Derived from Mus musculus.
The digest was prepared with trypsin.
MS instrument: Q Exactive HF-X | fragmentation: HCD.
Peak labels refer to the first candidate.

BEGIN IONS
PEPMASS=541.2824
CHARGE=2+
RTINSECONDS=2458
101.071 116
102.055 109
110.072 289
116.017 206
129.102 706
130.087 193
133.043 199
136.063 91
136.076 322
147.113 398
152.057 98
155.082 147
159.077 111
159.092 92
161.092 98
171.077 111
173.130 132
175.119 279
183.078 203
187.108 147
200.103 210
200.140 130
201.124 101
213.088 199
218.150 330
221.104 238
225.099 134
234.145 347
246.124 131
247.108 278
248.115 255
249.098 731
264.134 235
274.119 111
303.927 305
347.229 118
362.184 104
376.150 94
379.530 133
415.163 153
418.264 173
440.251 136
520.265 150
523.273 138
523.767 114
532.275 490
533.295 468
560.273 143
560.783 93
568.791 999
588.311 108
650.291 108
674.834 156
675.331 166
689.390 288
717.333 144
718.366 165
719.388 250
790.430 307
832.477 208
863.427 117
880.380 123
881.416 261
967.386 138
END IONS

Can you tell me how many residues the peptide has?
10 residues in total.

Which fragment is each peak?
y1 at 147.113, y2 at 234.145, y3 at 347.229, y4 at 418.264, y5 at 533.295, y7 at 689.390, y8 at 790.430, y1-H2O at 129.102, y1-NH3 at 130.087, b2-H2O at 274.119, b3-NH3 at 376.150, a1 at 101.071, a2 at 264.134, precursor-H2O++ at 532.275, immonium Y at 136.076

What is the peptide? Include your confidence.
- QYTGVN[Deamidated]AISK, probability 99%

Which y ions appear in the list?
y1, y2, y3, y4, y5, y7 and y8.

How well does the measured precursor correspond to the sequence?
The theoretical value, m/z 541.2798, yields a relative error of +4.7 ppm.

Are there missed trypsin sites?
Missed cleavages: none.